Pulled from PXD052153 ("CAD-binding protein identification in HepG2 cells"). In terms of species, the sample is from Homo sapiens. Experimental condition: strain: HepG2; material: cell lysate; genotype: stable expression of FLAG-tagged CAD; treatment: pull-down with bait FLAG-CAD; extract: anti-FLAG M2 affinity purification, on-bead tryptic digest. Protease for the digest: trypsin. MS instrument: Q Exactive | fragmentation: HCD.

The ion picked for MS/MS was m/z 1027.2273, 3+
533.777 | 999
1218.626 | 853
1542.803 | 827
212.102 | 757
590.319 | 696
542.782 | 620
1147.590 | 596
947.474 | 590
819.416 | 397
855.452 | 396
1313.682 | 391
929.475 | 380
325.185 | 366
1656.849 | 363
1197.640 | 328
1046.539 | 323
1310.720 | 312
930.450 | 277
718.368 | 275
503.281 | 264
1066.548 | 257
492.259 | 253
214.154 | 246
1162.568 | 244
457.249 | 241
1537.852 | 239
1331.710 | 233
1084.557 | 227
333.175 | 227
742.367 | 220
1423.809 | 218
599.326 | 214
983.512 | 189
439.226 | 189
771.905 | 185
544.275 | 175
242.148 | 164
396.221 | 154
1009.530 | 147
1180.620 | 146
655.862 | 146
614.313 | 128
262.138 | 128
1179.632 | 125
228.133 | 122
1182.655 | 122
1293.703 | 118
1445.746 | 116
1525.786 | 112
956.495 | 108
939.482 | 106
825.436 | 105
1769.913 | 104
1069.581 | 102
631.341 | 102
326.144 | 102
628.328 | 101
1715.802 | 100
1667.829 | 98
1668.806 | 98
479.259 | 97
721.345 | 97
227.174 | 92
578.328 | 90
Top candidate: [+57.0215]-ALKEENIQTLLINPNIATVQTSQGLADK, probability 50% or none of these, probability 50%
Interpreted peaks: 212.10 -> internal NP, 214.15 -> a2, 227.17 -> internal LL, 228.13 -> internal NI, 242.15 -> b2, 262.14 -> y2, 325.19 -> internal INP, 326.14 -> internal NPN, 333.18 -> y3, 396.22 -> internal PNIA, 439.23 -> internal INPN, 492.26 -> b8++, 503.28 -> y5, 533.78 -> b9-H2O++, 542.78 -> b9++, 590.32 -> b10-H2O++, 599.33 -> b10++, 614.31 -> y6-NH3, 628.33 -> b5, 631.34 -> y6, 655.86 -> b11++, 718.37 -> y7, 742.37 -> b6, 771.91 -> y15++, 819.42 -> y8, 855.45 -> b7, 930.45 -> y9-NH3, 947.47 -> y9, 983.51 -> b8, 1046.54 -> y10, 1066.55 -> b9-H2O, 1084.56 -> b9, 1147.59 -> y11, 1179.63 -> b10-H2O, 1180.62 -> b10-NH3, 1197.64 -> b10, 1218.63 -> y12, 1293.70 -> b11-NH3, 1310.72 -> b11, 1331.71 -> y13, 1423.81 -> b12, 1445.75 -> y14, 1525.79 -> y15-NH3, 1537.85 -> b13, 1542.80 -> y15, 1656.85 -> y16